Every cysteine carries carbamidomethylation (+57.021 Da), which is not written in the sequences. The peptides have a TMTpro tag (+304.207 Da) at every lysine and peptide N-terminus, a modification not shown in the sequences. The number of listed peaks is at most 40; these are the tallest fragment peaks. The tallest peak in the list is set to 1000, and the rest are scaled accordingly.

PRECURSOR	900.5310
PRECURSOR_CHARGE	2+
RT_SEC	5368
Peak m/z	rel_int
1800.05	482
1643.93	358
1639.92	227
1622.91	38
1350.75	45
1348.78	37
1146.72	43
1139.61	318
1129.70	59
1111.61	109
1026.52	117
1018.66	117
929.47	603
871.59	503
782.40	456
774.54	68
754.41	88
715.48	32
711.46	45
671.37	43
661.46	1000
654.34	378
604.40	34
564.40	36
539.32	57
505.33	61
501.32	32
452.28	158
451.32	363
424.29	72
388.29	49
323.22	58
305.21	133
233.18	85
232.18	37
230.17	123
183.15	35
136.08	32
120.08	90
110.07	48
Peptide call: FSDQFPLPLK
Est. probability: 0.99
Mods: only the fixed ones | Formula: C74[13C]14H136N14[15N]4O21 | Theoretical neutral mass: 1799.0479 Da | Precursor error: -0.2 ppm | Explained intensity: 80% | Backbone bonds with an ion: 9 of 9 | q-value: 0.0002 | From protein: Transportin-1 (Tnpo1, F1LQP9) | Species: Rattus norvegicus
Fragment ions: 661.46 y_3; 929.47 b_5; 871.59 y_5; 1800.05 precursor; 782.40 b_4; 654.34 b_3; 451.32 y_1; 1139.61 b_7; 452.28 b_1; 305.21 whole tag; 1018.66 y_6; 1026.52 b_6; 1111.61 a_7; 120.08 immonium F; 754.41 a_4; 424.29 a_1; 774.54 y_4; 1129.70 y_7-NH3; 539.32 b_2; 1146.72 y_7; 1348.78 y_9; 564.40 y_2; 501.32 y_6-NH3++

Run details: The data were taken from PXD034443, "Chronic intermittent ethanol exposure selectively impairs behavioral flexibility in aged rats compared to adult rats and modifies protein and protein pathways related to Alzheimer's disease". The sample under study is from Rattus norvegicus. Conditions of this sample: material: hippocampus; time: aged (70 weeks old at start); tmt mix: ethanol gavage and water gavage rats; fraction: 16. Proteins were proteolysed with trypsin. For these measurements the instrument was Q Exactive HF.